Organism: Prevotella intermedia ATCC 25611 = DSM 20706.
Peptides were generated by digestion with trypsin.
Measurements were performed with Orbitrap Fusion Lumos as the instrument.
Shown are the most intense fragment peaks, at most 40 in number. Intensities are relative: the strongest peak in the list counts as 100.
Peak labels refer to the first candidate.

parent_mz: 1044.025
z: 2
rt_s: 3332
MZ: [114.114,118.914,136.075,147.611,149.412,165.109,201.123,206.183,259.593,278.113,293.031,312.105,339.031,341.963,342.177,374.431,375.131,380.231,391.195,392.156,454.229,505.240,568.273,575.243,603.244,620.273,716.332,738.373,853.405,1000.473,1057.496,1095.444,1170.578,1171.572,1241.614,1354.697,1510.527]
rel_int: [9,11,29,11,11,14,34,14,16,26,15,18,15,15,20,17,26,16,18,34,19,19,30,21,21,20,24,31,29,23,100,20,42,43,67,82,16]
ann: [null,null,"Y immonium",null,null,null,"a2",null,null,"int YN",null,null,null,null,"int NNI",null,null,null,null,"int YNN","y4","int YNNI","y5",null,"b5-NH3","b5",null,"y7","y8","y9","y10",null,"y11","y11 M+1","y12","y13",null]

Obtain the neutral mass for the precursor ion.
Using (m/z − 1.00728) × 2, the mass is 2086.035 Da.

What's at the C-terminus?
Lysine (K).

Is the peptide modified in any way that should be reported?
No, none.

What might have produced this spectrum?
EVYNNILALGFDGINSYGK - 99%

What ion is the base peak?
Assignment for m/z 1057.496: y10, i.e. the last 10 residues (GFDGINSYGK), charge 1+.

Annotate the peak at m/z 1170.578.
m/z 1170.578 is assigned as y11, that is, the last 11 residues (LGFDGINSYGK), charge 1+.

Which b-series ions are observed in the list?
b5.